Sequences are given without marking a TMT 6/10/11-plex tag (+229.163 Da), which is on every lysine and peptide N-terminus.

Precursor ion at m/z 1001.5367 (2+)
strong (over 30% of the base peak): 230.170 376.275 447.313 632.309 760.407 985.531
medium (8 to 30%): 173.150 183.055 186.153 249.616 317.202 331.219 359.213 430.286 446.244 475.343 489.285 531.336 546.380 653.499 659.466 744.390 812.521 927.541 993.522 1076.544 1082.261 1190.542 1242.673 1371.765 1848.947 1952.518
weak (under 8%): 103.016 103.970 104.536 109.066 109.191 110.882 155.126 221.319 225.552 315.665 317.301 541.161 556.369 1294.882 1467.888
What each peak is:
230.170 whole tag
317.202 b1
376.275 y1
430.286 b2
475.343 y2
531.336 b3
546.380 y3
659.466 y4
760.407 b5
812.521 y5
927.541 y6
1190.542 b8
1242.673 y8
Possible identities: {"SLTNDWEDH[Oxidation]LAVK": 0.90}
Mods: oxidation on H9
Theoretical neutral mass: 2001.0573 Da
Precursor error: +0.8 ppm
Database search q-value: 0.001
Precursor neutral mass: 2001.059 Da
Order not fixed by the main ion series: N4-D5, W6-E7

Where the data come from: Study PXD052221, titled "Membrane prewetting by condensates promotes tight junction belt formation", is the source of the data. The sample is from Canis lupus familiaris. Time-resolved APEX2 proximity proteomics of ZO-1 in MDCK-II cells after a calcium switch, to follow how tight junction composition changes during belt assembly. Samples are compared with the calcium-depleted state (time zero) using TMT10plex labelling. The proteins underwent trypsin digestion. Run on Orbitrap Fusion Lumos.